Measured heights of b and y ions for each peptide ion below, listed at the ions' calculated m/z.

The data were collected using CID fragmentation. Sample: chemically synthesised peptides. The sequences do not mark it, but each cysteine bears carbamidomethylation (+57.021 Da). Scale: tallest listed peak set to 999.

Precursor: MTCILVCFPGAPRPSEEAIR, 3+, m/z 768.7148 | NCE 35
793.891/999 y14²⁺
899.967/969 y16²⁺
843.425/909 y15²⁺
844.409/380 b15²⁺
640.341/320 y12²⁺
713.875/320 y13²⁺
956.509/250 y17²⁺
1036.524/180 y18²⁺
527.786/170 y9²⁺
718.363/140 b6
957.511/120 y8
619.294/110 b5
506.210/80 b4
393.126/50 b3
563.304/50 y10²⁺
591.815/50 y11²⁺
878.393/50 b7
1025.462/50 b8
488.283/40 y4
1250.573/30 b11
752.367/20 b13²⁺
479.259/10 y8²⁺
704.357/10 y6
1087.048/10 y19²⁺

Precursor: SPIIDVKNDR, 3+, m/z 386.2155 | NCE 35
316.180/999 y5²⁺
486.777/380 y8²⁺
526.287/280 b5
430.235/90 y7²⁺
535.304/90 y9²⁺
185.092/50 b2
373.693/40 y6²⁺
377.229/40 b7²⁺
175.119/30 y1
404.189/30 y3
298.176/20 b3
411.260/10 b4
491.764/10 b9²⁺

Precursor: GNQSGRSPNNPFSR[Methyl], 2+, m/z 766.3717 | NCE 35
748.374/999 y6
845.426/420 y7
932.458/410 y8
1012.456/380 b10
520.288/260 y4
600.285/170 b6
616.810/160 y11²⁺
737.861/160 y13²⁺
1343.609/140 b13
680.839/90 y12²⁺
634.331/80 y5
687.317/80 b7
1256.577/80 b12
672.308/70 b13²⁺
898.413/70 b9
544.783/60 y9²⁺
573.294/60 y10²⁺
506.731/40 b10²⁺
555.258/40 b11²⁺
300.130/30 b3
1360.672/30 y12
423.235/20 y3
466.733/20 y8²⁺
628.792/20 b12²⁺
276.167/10 y2
1109.508/10 b11